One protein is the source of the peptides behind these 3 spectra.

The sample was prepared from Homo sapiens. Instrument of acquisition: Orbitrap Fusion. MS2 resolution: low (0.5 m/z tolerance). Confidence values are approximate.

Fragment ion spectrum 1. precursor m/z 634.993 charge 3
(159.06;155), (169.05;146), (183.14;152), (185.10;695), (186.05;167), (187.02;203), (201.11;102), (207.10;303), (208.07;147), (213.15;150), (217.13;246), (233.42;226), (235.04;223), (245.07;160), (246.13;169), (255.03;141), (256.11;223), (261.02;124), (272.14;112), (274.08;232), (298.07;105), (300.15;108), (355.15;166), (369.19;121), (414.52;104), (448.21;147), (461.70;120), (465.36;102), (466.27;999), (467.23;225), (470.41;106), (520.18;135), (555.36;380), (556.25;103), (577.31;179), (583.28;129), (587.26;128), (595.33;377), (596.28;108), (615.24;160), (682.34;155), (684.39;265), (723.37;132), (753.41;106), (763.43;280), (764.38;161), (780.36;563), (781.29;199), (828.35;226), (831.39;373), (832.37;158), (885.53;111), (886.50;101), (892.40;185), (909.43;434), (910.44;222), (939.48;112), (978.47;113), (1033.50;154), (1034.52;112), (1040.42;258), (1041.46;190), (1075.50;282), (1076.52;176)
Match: LVSWYTLMEGQEPIAR[Label:13C(6)15N(4)]
Reliability: 0.99
Explained peaks:
(159.06;155) = imm W, (169.05;146) = unassigned, (183.14;152) = unassigned, (185.10;695) = y1, (186.05;167) = unassigned, (187.02;203) = unassigned, (201.11;102) = unassigned, (207.10;303) = unassigned, (208.07;147) = unassigned, (213.15;150) = b2, (217.13;246) = unassigned, (233.42;226) = unassigned, (235.04;223) = unassigned, (245.07;160) = unassigned, (246.13;169) = unassigned, (255.03;141) = unassigned, (256.11;223) = y2, (261.02;124) = unassigned, (272.14;112) = a3, (274.08;232) = unassigned, (298.07;105) = unassigned, (300.15;108) = b3, (355.15;166) = unassigned, (369.19;121) = y3, (414.52;104) = unassigned, (448.21;147) = unassigned, (461.70;120) = unassigned, (465.36;102) = unassigned, (466.27;999) = y4, (467.23;225) = y4 isotope, (470.41;106) = unassigned, (520.18;135) = unassigned, (555.36;380) = unassigned, (556.25;103) = unassigned, (577.31;179) = y10^2+ or y5-18, (583.28;129) = unassigned, (587.26;128) = unassigned, (595.33;377) = y5, (596.28;108) = y5 isotope, (615.24;160) = unassigned, (682.34;155) = unassigned, (684.39;265) = unassigned, (723.37;132) = y6, (753.41;106) = unassigned, (763.43;280) = unassigned, (764.38;161) = unassigned, (780.36;563) = y7, (781.29;199) = y7 isotope, (828.35;226) = unassigned, (831.39;373) = unassigned, (832.37;158) = unassigned, (885.53;111) = unassigned, (886.50;101) = unassigned, (892.40;185) = y8-17, (909.43;434) = y8, (910.44;222) = y8 isotope, (939.48;112) = unassigned, (978.47;113) = unassigned, (1033.50;154) = unassigned, (1034.52;112) = unassigned, (1040.42;258) = y9, (1041.46;190) = y9 isotope, (1075.50;282) = unassigned, (1076.52;176) = unassigned

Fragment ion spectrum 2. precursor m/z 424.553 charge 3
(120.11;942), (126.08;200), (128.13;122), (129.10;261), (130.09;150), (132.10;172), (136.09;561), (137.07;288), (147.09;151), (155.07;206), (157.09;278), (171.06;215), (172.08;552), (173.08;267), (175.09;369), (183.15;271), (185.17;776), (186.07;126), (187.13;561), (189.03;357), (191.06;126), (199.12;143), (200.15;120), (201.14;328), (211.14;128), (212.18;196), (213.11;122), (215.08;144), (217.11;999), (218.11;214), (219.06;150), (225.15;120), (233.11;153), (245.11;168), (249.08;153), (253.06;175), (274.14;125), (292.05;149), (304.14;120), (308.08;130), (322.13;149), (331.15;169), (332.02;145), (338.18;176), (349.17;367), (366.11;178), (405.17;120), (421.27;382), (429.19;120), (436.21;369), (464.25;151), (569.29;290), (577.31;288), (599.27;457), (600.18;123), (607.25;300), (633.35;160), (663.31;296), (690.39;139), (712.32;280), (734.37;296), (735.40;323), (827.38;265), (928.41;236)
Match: MIVTDIYNHR[Label:13C(6)15N(4)]
Reliability: 0.99
Explained peaks:
(120.11;942) = unassigned, (126.08;200) = unassigned, (128.13;122) = unassigned, (129.10;261) = unassigned, (130.09;150) = unassigned, (132.10;172) = unassigned, (136.09;561) = imm Y, (137.07;288) = unassigned, (147.09;151) = unassigned, (155.07;206) = unassigned, (157.09;278) = unassigned, (171.06;215) = unassigned, (172.08;552) = unassigned, (173.08;267) = unassigned, (175.09;369) = unassigned, (183.15;271) = unassigned, (185.17;776) = y1, (186.07;126) = unassigned, (187.13;561) = unassigned, (189.03;357) = unassigned, (191.06;126) = unassigned, (199.12;143) = unassigned, (200.15;120) = unassigned, (201.14;328) = unassigned, (211.14;128) = unassigned, (212.18;196) = unassigned, (213.11;122) = unassigned, (215.08;144) = unassigned, (217.11;999) = a2, (218.11;214) = unassigned, (219.06;150) = unassigned, (225.15;120) = unassigned, (233.11;153) = unassigned, (245.11;168) = b2, (249.08;153) = unassigned, (253.06;175) = unassigned, (274.14;125) = unassigned, (292.05;149) = unassigned, (304.14;120) = y2-18, (308.08;130) = unassigned, (322.13;149) = y2, (331.15;169) = unassigned, (332.02;145) = unassigned, (338.18;176) = unassigned, (349.17;367) = unassigned, (366.11;178) = unassigned, (405.17;120) = unassigned, (421.27;382) = unassigned, (429.19;120) = unassigned, (436.21;369) = y3, (464.25;151) = unassigned, (569.29;290) = unassigned, (577.31;288) = unassigned, (599.27;457) = y4, (600.18;123) = y4 isotope, (607.25;300) = unassigned, (633.35;160) = unassigned, (663.31;296) = unassigned, (690.39;139) = unassigned, (712.32;280) = y5, (734.37;296) = unassigned, (735.40;323) = unassigned, (827.38;265) = y6, (928.41;236) = y7

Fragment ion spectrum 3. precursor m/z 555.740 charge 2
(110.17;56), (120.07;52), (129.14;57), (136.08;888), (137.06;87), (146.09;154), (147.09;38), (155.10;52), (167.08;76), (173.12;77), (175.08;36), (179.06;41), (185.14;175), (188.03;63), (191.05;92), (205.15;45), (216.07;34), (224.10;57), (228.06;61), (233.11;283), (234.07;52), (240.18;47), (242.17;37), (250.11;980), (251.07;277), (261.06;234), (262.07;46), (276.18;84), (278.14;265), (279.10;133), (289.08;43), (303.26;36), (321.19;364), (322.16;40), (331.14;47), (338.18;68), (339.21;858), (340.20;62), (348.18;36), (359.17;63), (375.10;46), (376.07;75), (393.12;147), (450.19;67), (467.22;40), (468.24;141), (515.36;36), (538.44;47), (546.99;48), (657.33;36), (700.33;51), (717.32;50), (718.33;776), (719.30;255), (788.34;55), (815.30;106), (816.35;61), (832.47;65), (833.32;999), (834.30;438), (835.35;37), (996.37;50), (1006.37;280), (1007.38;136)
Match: NYDYSEPGR[Label:13C(6)15N(4)]
Reliability: 0.99
Explained peaks:
(110.17;56) = unassigned, (120.07;52) = unassigned, (129.14;57) = unassigned, (136.08;888) = imm Y, (137.06;87) = unassigned, (146.09;154) = unassigned, (147.09;38) = unassigned, (155.10;52) = unassigned, (167.08;76) = y1-18, (173.12;77) = unassigned, (175.08;36) = unassigned, (179.06;41) = unassigned, (185.14;175) = y1, (188.03;63) = unassigned, (191.05;92) = unassigned, (205.15;45) = unassigned, (216.07;34) = unassigned, (224.10;57) = y2-18, (228.06;61) = unassigned, (233.11;283) = unassigned, (234.07;52) = unassigned, (240.18;47) = unassigned, (242.17;37) = y2, (250.11;980) = a2, (251.07;277) = unassigned, (261.06;234) = b2-17, (262.07;46) = unassigned, (276.18;84) = unassigned, (278.14;265) = b2, (279.10;133) = unassigned, (289.08;43) = unassigned, (303.26;36) = unassigned, (321.19;364) = y3-18, (322.16;40) = unassigned, (331.14;47) = unassigned, (338.18;68) = unassigned, (339.21;858) = y3, (340.20;62) = unassigned, (348.18;36) = unassigned, (359.17;63) = unassigned, (375.10;46) = b3-18, (376.07;75) = b3-17, (393.12;147) = b3, (450.19;67) = y4-18, (467.22;40) = unassigned, (468.24;141) = y4, (515.36;36) = unassigned, (538.44;47) = unassigned, (546.99;48) = unassigned, (657.33;36) = unassigned, (700.33;51) = y6-18, (717.32;50) = unassigned, (718.33;776) = y6, (719.30;255) = y6 isotope, (788.34;55) = unassigned, (815.30;106) = y7-18, (816.35;61) = unassigned, (832.47;65) = unassigned, (833.32;999) = y7, (834.30;438) = y7 isotope, (835.35;37) = unassigned, (996.37;50) = y8, (1006.37;280) = unassigned, (1007.38;136) = unassigned

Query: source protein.
Ubiquitin carboxyl-terminal hydrolase 15 (USP15, Q9Y4E8).

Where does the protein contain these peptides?
LVSWYTLMEGQEPIAR (100-115), NYDYSEPGR (273-281), MIVTDIYNHR (520-529).

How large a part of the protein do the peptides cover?
4% of the protein: 35 of 981 residues.